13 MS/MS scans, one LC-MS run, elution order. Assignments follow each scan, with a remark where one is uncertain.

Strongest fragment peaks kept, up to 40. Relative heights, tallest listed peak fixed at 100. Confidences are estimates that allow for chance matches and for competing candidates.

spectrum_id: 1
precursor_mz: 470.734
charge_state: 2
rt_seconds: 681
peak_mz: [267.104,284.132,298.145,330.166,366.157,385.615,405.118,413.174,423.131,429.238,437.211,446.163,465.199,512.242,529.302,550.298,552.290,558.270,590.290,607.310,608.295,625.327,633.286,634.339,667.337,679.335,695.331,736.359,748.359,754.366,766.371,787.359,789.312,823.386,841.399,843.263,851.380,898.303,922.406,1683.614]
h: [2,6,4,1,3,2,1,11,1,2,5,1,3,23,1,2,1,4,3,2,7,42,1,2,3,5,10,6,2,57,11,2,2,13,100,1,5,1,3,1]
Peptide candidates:
1) VSEIVEHAG [secure]
Calculated monoisotopic mass: 939.4662 Da
Protein: Adenylyl cyclase-associated protein (PDIGIT_LOCUS4332, A0A9W4UAR5)
Stretches of unproven order: H7-G9
Peak assignments: y3 at 284.13 | y4 at 413.17 | y5 at 512.24 | y6 at 625.33 | y7 at 754.37 | y8 at 841.40 | y6-H2O at 607.31 | y7-H2O at 736.36 | y8-H2O at 823.39 | internal-EH at 267.10 | internal-SEI at 330.17 | internal-VEHA at 437.21

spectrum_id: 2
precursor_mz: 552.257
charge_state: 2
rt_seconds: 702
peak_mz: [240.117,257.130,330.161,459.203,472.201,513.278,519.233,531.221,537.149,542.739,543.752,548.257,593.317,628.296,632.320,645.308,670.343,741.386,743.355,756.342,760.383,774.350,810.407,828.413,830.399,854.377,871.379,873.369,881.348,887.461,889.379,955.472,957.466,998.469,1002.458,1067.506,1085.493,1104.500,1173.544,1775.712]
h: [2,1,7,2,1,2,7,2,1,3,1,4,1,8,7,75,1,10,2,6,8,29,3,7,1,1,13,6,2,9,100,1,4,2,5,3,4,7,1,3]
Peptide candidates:
1) TLDEPNC(cam)VR [secure]
Calculated monoisotopic mass: 1102.5077 Da
Protein: 2-oxoglutarate reductase (PDIGIT_LOCUS6385, A0A9W4UEP3)
Stretches of unproven order: N6-R9
Peak assignments: y4 at 548.26 | y5 at 645.31 | y6 at 774.35 | y7 at 889.38 | y8 at 1002.46 | b3 at 330.16 | b4 at 459.20 | y6-H2O at 756.34

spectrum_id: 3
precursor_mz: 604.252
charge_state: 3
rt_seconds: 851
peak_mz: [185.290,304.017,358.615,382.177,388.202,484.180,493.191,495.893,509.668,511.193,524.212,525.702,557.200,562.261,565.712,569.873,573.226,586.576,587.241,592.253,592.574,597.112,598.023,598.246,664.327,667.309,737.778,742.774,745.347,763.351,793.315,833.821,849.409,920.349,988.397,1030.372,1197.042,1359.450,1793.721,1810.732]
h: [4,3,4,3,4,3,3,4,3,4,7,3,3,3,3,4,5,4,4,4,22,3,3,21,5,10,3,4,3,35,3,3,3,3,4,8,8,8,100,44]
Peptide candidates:
1) QPLLDDQGQPSGSGSGSK with an iron(III) ion in place of three protons (+52.911 Da); the site is not settled [uncertain]
Peak assignments: y9 at 763.35 | y9²⁺ at 382.18 | y14 at 1359.45 | y16²⁺ at 793.32 | y9-H2O at 745.35 | b9-H2O at 1030.37 | prec-H2O³⁺ at 598.25 | prec at 1810.73

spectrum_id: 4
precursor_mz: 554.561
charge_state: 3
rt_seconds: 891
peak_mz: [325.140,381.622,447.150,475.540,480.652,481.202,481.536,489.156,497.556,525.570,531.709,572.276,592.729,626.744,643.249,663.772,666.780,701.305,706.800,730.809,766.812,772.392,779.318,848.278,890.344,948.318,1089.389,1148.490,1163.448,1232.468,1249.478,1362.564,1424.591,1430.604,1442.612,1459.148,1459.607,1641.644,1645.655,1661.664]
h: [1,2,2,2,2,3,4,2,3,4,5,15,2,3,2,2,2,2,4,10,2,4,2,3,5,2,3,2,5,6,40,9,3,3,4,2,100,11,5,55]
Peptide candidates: no confident match

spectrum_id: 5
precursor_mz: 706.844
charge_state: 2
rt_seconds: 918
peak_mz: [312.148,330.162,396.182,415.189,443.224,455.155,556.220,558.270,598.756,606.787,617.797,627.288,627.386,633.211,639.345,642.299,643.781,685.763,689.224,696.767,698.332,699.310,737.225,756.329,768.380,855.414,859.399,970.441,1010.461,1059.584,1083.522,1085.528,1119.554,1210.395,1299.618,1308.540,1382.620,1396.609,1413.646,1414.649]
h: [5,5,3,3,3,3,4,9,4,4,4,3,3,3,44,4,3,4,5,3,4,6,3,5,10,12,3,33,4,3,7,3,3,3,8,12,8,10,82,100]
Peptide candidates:
1) ISELDSEPPNSPK [secure]
Calculated monoisotopic mass: 1411.6831 Da
Protein: Peptidase A1 domain-containing protein (PDIGIT_LOCUS2820, A0A9W4U7X2)
Stretches of unproven order: P8-K13
Peak assignments: y6 at 639.35 | y7 at 768.38 | y8 at 855.41 | y9 at 970.44 | y10 at 1083.52 | y11²⁺ at 606.79 | y12 at 1299.62 | b3 at 330.16 | b5 at 558.27 | b3-H2O at 312.15 | b6-H2O at 627.29 | b7-H2O at 756.33 | prec-NH3²⁺ at 698.33 | internal-PPNS at 396.18

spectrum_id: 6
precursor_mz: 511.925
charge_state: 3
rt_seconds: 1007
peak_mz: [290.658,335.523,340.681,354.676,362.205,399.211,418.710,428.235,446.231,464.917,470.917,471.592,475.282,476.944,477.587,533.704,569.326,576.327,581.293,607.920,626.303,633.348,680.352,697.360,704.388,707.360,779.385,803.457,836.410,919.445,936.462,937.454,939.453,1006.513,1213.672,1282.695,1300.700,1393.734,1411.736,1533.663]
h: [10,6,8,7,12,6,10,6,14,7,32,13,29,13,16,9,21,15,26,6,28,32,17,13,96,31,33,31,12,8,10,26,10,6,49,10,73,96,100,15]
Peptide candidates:
1) VVEAAVAGGAGFGWNK with an M+1 precursor [uncertain]
Peak assignments: y6²⁺ at 354.68 | y7 at 779.39 | y8 at 836.41 | y8²⁺ at 418.71 | b6 at 569.33

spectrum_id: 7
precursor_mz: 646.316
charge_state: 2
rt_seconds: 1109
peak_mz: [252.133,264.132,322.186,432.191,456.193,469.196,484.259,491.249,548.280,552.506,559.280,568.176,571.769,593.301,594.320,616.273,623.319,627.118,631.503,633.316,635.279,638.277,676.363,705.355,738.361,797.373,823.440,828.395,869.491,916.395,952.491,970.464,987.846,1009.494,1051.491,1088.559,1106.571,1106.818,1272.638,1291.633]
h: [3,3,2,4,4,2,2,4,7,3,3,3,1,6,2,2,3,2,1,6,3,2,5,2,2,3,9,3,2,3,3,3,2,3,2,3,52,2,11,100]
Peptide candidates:
1) GGAPGEFKPEFR [secure]
Calculated monoisotopic mass: 1290.6357 Da
Protein: Plectin/eS10 N-terminal domain-containing protein (PDIGIT_LOCUS1496, A0A9W4XQ23)
Stretches of unproven order: G1-A3, P9-E10
Peak assignments: y2 at 322.19 | y4 at 548.28 | y6 at 823.44 | y7 at 952.49 | y8 at 1009.49 | y9 at 1106.57 | b6 at 469.20 | b7 at 616.27 | b10 at 970.46 | b11²⁺ at 559.28 | y9-H2O at 1088.56 | prec at 1291.63

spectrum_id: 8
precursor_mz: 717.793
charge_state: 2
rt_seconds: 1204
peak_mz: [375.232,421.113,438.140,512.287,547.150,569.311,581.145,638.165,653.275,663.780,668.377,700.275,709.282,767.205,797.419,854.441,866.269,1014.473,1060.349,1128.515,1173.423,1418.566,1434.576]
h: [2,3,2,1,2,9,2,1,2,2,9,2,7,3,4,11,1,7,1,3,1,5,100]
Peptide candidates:
1) C(pyrocam)YNC(cam)GEVGHLSR [favoured]
Peak assignments: y3 at 375.23 | y4 at 512.29 | y5 at 569.31 | y6 at 668.38 | y7 at 797.42 | y8 at 854.44 | y9 at 1014.47 | y10 at 1128.52 | b3 at 421.11 | b4 at 581.15 | b5 at 638.17 | b6 at 767.21 | b7 at 866.27 | b9 at 1060.35 | b10 at 1173.42 | prec-NH3²⁺ at 709.28 | prec at 1434.58 | internal-YNC(cam) at 438.14

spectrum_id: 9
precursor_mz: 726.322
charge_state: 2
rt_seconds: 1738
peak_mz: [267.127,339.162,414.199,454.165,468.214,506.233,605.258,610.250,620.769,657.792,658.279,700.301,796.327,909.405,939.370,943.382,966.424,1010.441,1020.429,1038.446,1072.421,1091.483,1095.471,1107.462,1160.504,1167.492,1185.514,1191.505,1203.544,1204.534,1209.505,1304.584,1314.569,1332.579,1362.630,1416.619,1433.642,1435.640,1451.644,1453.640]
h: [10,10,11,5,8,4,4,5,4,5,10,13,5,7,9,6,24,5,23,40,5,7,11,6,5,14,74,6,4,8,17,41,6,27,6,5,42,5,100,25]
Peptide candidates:
1) ELNEGGSHDVFFT [secure]
Calculated monoisotopic mass: 1450.6365 Da
Protein: Tubulin alpha chain (PDIGIT_LOCUS4591, A0A9W4UB85)
Stretches of unproven order: E1-L2, G6-D9
Peak assignments: y2 at 267.13 | y3 at 414.20 | y8 at 909.41 | y9 at 966.42 | y10 at 1095.47 | y11 at 1209.51 | y11²⁺ at 605.26 | b9 at 939.37 | b10 at 1038.45 | b11 at 1185.51 | b12 at 1332.58 | y11-H2O at 1191.51 | y12-H2O at 1304.58 | b3-H2O at 339.16 | b4-H2O at 468.21 | b10-H2O at 1020.43 | b11-H2O at 1167.49 | b12-H2O at 1314.57 | b12-H2O²⁺ at 657.79 | b12-NH3²⁺ at 658.28 | a10 at 1010.44 | prec at 1451.64

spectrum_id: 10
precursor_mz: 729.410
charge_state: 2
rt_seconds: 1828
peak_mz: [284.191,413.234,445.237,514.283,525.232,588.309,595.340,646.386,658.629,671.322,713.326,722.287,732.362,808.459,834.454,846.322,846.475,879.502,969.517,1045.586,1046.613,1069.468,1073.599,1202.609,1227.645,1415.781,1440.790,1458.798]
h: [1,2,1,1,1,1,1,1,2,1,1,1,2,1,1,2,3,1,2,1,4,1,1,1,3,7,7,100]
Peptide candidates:
1) IAVETVNELATVAK [uncertain]
Peak assignments: y10 at 1045.59 | b4 at 413.23 | b5 at 514.28 | b9 at 969.52 | b6-H2O at 595.34

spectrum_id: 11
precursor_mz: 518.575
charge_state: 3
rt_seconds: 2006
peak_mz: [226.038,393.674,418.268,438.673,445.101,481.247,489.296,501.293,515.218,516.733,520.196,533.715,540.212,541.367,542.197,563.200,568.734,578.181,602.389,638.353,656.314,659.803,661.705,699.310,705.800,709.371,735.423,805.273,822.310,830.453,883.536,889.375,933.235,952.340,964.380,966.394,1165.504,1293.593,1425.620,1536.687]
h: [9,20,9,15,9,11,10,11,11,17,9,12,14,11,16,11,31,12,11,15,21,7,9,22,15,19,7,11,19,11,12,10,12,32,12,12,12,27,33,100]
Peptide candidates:
1) KDPAIENMIAALSK with an iron(III) ion in place of three protons (+52.911 Da) (unlocalised) [uncertain]
Peak assignments: y4 at 418.27 | y5 at 489.30 | y6 at 602.39 | y9²⁺ at 515.22 | y13 at 1425.62 | b8 at 952.34 | b10²⁺ at 568.73 | y8-NH3 at 830.45 | y12-NH3 at 1293.59 | internal-PAIE(fe)N at 578.18

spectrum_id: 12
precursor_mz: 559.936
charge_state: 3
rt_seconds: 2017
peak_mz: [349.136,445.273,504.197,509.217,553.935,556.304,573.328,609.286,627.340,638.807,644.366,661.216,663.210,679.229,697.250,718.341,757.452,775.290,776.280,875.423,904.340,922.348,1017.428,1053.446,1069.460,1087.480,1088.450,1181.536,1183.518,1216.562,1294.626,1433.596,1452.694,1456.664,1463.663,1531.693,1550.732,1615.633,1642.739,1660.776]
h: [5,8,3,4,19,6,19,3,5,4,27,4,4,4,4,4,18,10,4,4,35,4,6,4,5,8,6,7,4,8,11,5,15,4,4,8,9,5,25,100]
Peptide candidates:
1) QPSALELEIAQIQGK with an iron(III) ion in place of three protons (+52.911 Da) (unlocalised) [probable]
Protein: Flavodoxin-like domain-containing protein (PDIGIT_LOCUS4620, A0A9W4U8N4)
Peak assignments: y4 at 445.27 | y5 at 573.33 | y6 at 644.37 | y7 at 757.45 | y10 at 1181.54 | y11 at 1294.63 | y13 at 1452.69 | b6 at 679.23 | b14 at 1531.69 | y5-NH3 at 556.30 | y6-NH3 at 627.34 | y11-H2O²⁺ at 638.81 | y13-NH3²⁺ at 718.34 | b6-H2O at 661.22 | b7-NH3 at 775.29 | b8-NH3 at 904.34 | b9-NH3 at 1017.43 | b10-H2O at 1087.48 | b10-NH3 at 1088.45 | b13-H2O at 1456.66 | prec-H2O³⁺ at 553.94

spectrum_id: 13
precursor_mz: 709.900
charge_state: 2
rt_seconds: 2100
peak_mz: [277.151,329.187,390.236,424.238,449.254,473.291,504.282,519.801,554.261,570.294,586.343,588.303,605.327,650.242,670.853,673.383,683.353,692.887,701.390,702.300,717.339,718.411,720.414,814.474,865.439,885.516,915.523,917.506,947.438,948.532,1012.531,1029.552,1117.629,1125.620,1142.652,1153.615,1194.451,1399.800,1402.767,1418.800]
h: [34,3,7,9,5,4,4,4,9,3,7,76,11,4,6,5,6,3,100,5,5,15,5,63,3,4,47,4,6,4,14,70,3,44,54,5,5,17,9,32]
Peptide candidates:
1) YILNTLIN(deam)GLQR [probable]
Calculated monoisotopic mass: 1417.7929 Da
Protein: glutamine--fructose-6-phosphate transaminase (isomerizing) (PDIGIT_LOCUS15211, A0A9W4UTY2)
Stretches of unproven order: Y1-I2, G9-R12
Peak assignments: y4 at 473.29 | y5 at 588.30 | y6 at 701.39 | y7 at 814.47 | y8 at 915.52 | y9 at 1029.55 | y10 at 1142.65 | b2 at 277.15 | b3 at 390.24 | b4 at 504.28 | b5 at 605.33 | b6 at 718.41 | y8-H2O²⁺ at 449.25 | y9-NH3 at 1012.53 | y10-NH3 at 1125.62 | prec at 1418.80

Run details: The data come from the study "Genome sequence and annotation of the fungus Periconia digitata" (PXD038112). Source species: Periconia digitata. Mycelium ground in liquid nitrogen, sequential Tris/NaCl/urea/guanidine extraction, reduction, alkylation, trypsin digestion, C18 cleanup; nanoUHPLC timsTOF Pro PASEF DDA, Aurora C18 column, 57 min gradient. Conditions of this sample: strain: Y3 (CNCM I-4278); material: mycelium. Proteolysis: trypsin. Data were collected on timsTOF Pro.